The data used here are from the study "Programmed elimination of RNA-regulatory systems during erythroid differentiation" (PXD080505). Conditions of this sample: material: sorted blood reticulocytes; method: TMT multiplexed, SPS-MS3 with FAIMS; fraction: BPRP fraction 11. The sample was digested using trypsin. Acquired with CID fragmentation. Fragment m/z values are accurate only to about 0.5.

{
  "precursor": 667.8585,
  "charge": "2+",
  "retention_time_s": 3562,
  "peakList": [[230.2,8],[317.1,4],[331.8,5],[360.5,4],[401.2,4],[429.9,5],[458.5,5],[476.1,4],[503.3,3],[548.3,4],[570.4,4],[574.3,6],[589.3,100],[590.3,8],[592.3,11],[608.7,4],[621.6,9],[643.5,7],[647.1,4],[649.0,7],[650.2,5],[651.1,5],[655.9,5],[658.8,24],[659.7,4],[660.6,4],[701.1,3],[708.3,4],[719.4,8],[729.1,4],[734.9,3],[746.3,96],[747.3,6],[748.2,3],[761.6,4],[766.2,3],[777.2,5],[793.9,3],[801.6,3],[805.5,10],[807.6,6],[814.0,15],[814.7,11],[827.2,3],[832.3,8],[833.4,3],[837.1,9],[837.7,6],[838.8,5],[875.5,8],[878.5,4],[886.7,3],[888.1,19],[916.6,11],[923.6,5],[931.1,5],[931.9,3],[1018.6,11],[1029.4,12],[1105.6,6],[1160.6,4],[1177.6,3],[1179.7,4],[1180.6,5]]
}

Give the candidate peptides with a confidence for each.
(tmt)-SWAGDIGLMR [confident, 99%]

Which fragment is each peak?
- y5, 589.3
- y8, 832.3
- y9, 1018.6
- b1, 317.1
- b2, 503.3
- b3, 574.3
- b5, 746.3
- b7, 916.6
- b8, 1029.4
- b9, 1160.6
- y3-H2O, 401.2
- precursor-H2O++, 658.8
- y5 M+1, 590.3
- b5 M+1, 747.3
- y8 M+1, 833.4

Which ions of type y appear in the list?
y5, y8 and y9.

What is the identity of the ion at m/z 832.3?
The ion at m/z 832.3 is y8, corresponding to the last 8 residues (AGDIGLMR), charge 1+.

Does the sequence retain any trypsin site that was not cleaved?
The peptide contains none.

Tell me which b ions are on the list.
b1, b2, b3, b5, b7, b8 and b9.